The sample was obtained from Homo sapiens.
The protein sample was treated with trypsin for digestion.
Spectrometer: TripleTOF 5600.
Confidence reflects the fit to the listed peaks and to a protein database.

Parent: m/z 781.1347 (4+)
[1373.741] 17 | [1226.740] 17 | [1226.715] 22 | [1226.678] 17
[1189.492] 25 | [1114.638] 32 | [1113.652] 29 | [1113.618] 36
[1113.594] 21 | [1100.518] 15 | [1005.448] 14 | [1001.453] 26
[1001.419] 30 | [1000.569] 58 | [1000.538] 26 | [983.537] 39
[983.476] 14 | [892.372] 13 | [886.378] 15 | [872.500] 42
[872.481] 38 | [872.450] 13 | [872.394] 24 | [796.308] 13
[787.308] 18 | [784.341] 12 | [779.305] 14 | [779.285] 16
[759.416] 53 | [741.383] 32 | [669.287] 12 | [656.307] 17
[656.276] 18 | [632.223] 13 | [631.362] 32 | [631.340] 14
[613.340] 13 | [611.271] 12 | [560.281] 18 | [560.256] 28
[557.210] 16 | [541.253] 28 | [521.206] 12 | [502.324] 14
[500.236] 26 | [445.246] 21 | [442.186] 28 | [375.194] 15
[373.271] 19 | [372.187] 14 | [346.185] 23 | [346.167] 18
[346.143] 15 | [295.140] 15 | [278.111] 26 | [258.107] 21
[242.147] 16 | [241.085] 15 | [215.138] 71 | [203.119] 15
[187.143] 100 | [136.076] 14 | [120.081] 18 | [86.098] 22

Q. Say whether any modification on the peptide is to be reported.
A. No, there is none to report.

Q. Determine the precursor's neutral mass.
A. (m/z − 1.00728) × 4 = 3120.510 Da.

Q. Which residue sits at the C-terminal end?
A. K, lysine.

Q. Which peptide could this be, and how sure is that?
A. TLMVDPSQEVQENYNFLLQLQEELLK
P(correct): 0.99

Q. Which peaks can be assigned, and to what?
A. 86.098 = imm(L/I); 120.081 = imm(F); 136.076 = imm(Y); 187.143 = y3²⁺; 215.138 = b2; 242.147 = internal-LQ; 258.107 = internal-QE; 278.111 = internal-NY; 346.143 = internal-MVD; 346.185 = b3; 445.246 = b4; 500.236 = internal-LQEE; 502.324 = y4; 560.281 = b5; 631.362 = y5; 759.416 = y6; 872.500 = y7; 983.537 = y8-NH3; 1000.569 = y8; 1001.453 = b9; 1100.518 = b10; 1113.652 = y9; 1226.740 = y10

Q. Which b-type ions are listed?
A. b2, b3, b4, b5, b9 and b10.

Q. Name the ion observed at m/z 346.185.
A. The peak at m/z 346.185 is assigned to b3, which represents the first 3 residues (TLM), charge 1+.